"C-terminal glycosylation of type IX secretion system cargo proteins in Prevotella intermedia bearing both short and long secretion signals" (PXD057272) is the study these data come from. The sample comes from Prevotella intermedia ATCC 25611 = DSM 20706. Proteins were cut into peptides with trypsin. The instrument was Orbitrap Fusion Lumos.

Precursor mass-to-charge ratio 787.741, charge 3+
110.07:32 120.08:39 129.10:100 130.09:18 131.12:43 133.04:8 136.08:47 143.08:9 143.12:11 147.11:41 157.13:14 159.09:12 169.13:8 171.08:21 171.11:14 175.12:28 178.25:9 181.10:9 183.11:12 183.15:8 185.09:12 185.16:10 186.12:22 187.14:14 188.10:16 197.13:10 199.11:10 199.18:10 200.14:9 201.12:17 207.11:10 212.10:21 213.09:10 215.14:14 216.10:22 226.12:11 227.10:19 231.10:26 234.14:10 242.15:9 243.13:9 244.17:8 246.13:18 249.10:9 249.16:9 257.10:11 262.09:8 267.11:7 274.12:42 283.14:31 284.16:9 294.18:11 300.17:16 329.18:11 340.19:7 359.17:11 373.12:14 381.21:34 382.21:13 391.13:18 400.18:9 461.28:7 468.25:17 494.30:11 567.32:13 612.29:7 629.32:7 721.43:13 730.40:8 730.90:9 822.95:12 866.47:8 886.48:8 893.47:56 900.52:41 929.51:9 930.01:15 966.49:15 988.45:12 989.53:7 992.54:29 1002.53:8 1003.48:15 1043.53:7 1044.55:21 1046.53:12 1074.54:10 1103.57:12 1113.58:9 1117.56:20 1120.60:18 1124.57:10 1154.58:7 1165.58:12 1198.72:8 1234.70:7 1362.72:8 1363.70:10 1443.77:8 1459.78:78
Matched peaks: y(1) +K 147.11 | y(2) +F 294.18 | y(3) +S 381.21 | y(4) +I 494.30 | y(6) +NL 721.43 | y(8) +GD 893.47 | y(9) +V 992.54 | y(10) +Q 1120.60 | y(12) +EI 1362.72 | y(13) +P 1459.78 | y(13)(2+) 730.40 | y(15)(2+) +GK 822.95 | y(17)(2+) +VN 929.51 | y(19)(2+) +TE 1044.55 | y(20)(2+) +C[Carbamidomethyl] 1124.57 | b(2) +IC[Carbamidomethyl] 274.12 | y(1)-H2O 129.10 | y(1)-NH3 130.09 | y(10)-NH3 1103.57 | a(2) 246.13 | int(NGK) 300.17 | int(PEI) 340.19 | int(C[Carbamidomethyl]TE-H2O) 373.12 | int(C[Carbamidomethyl]TE) 391.13 | int(EVNG) 400.18 | int(LISF) 461.28 | int(PEIQ) 468.25 | int(PEIQV) 567.32 | F immonium 120.08 | C(cam) immonium 133.04 | y(13)(2+) iso1 730.90 | y(17)(2+) iso1 930.01
Peptide: IC[Carbamidomethyl]TEVNGKPEIQVGDNLISFK (near certain, 99%)
Modifications: carbamidomethylation on C2; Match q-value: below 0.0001; Neutral mass: 2360.201 Da